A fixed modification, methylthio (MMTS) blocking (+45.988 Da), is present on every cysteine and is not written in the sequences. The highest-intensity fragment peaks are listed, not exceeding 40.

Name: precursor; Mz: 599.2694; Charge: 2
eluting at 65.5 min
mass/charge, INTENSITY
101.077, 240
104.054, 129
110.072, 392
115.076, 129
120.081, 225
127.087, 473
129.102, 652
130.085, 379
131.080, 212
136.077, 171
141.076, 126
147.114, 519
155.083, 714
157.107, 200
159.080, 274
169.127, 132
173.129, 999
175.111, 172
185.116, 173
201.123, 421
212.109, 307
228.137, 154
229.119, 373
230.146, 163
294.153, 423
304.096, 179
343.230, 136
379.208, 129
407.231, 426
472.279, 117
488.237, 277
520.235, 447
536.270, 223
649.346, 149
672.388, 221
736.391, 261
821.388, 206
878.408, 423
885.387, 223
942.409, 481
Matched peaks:
m/z 129.102: y1-H2O
m/z 147.114: y1
m/z 942.409: y8
m/z 520.235: y9^2
m/z 407.231: y3
m/z 294.153: y2
m/z 878.408: y8-CH4SO
m/z 130.085: y1-NH3
m/z 488.237: y9-CH4SO^2
m/z 159.080: b2
m/z 736.391: y6
m/z 885.387: y7
m/z 536.270: y4
m/z 672.388: y6-CH4SO
m/z 131.080: a2
m/z 821.388: y7-CH4SO
m/z 228.137: a3
m/z 104.054: M immonium
m/z 472.279: y4-CH4SO
Leading candidate: TGPGCSIELM[Oxidation]K (prob. 99%)
Calculated mass: 1196.5240 Da
Precursor error: +0.2 ppm
Bonds covered: 8 of 10
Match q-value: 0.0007
Neutral mass: 1196.524 Da
Residues the ladder does not order: T1-G2, S6-I7

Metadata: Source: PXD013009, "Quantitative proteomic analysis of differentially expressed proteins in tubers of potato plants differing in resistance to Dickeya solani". In terms of species, the sample is from Solanum tuberosum. Lyophilized tuber tissue solubilized in ammonium bicarbonate/SDS, acetone precipitated, Lys-C and trypsin digested; nanoACQUITY BEH C18 nano-LC (5-35% acetonitrile, 180 min) coupled to Q Exactive, data-dependent MS/MS. Sample conditions: material: tuber tissue. The protein sample was treated with trypsin for digestion. Data acquired on Q Exactive.